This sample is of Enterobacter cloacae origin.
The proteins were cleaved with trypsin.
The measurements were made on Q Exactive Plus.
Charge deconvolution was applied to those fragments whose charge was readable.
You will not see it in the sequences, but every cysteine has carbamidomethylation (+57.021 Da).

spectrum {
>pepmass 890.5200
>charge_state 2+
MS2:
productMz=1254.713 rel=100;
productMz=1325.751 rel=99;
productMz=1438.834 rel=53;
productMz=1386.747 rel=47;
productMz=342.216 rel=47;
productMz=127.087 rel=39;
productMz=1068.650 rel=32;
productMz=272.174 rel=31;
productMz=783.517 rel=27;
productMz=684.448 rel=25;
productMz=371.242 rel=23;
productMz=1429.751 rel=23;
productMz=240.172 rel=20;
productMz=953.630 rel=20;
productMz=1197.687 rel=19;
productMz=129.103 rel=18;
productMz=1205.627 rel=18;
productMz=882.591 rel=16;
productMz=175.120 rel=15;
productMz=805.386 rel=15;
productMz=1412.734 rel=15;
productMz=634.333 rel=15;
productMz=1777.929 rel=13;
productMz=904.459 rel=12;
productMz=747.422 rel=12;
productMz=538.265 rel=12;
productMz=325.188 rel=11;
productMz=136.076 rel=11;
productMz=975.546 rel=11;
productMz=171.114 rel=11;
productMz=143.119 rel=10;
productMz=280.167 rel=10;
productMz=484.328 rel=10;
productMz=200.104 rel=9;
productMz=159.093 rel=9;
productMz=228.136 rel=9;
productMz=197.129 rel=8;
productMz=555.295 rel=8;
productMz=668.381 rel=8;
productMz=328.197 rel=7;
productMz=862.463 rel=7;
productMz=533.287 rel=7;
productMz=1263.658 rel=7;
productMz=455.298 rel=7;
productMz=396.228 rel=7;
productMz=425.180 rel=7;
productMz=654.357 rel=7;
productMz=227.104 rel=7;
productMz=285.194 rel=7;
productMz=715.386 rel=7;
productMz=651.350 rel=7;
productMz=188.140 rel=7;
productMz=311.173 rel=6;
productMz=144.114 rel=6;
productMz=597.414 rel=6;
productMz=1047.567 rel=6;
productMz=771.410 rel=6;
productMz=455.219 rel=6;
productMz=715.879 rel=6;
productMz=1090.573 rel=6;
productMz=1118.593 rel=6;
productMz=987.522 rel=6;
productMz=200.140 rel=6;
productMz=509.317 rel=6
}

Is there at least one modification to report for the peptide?
Yes: carbamylation on K3.

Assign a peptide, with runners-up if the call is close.
GIK(carb)LAGEDAVVSLIVPR [probable, 90%]

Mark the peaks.
143.119	a2
171.114	b2
175.120	y1
197.129	int VP
272.174	y2
285.194	int IK(carb)
325.188	b3-NH3
342.216	b3
371.242	y3
455.298	b4
484.328	y4
509.317	b5-NH3
597.414	y5
684.448	y6
783.517	y7
882.591	y8
1068.650	y10
1197.687	y11
1254.713	y12
1325.751	y13
1438.834	y14

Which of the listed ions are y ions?
y1, y2, y3, y4, y5, y6, y7, y8, y10, y11, y12, y13 and y14.